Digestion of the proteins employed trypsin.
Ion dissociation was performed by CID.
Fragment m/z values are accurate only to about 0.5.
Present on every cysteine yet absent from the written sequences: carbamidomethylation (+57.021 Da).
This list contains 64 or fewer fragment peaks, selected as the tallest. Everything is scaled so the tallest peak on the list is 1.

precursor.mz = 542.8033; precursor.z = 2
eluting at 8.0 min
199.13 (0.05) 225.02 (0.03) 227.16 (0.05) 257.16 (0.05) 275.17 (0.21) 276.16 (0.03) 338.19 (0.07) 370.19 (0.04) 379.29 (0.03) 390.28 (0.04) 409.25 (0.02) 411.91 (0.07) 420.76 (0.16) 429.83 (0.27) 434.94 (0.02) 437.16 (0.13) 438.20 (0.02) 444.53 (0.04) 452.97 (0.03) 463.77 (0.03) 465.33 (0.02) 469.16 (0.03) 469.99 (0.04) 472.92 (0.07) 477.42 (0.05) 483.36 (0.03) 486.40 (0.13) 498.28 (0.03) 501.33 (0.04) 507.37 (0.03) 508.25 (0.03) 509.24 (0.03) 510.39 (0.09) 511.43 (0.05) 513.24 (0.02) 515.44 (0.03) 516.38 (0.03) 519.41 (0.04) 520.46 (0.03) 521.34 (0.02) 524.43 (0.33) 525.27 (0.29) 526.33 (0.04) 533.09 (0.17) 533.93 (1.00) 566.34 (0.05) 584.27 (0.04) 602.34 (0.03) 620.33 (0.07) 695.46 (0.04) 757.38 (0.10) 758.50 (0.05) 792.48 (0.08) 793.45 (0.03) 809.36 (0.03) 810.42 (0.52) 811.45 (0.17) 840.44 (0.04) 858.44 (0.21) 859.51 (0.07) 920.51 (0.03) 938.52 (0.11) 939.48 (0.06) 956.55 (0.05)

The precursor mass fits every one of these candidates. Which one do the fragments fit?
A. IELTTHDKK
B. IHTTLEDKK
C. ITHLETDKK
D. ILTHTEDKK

ILTHTEDKK (D).

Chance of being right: 0.99
Peak assignments: a2 (199.13), b2 (227.16), y2-H2O (257.16), y2 (275.17), y3 (390.28), y7-H2O 2+ (420.76), y7 2+ (429.83), b4 (465.33), y8 2+ (486.40), y4-H2O (501.33), p-H2O 2+ (533.93), b5 (566.34), y5-H2O (602.34), y5 (620.33), b6 (695.46), y6 (757.38), y6 M+1 (758.50), b7-H2O (792.48), b7-H2O M+1 (793.45), b7 (810.42), b7 M+1 (811.45), y7-H2O (840.44), y7 (858.44), y7 M+1 (859.51), b8-H2O (920.51), b8 (938.52), b8 M+1 (939.48)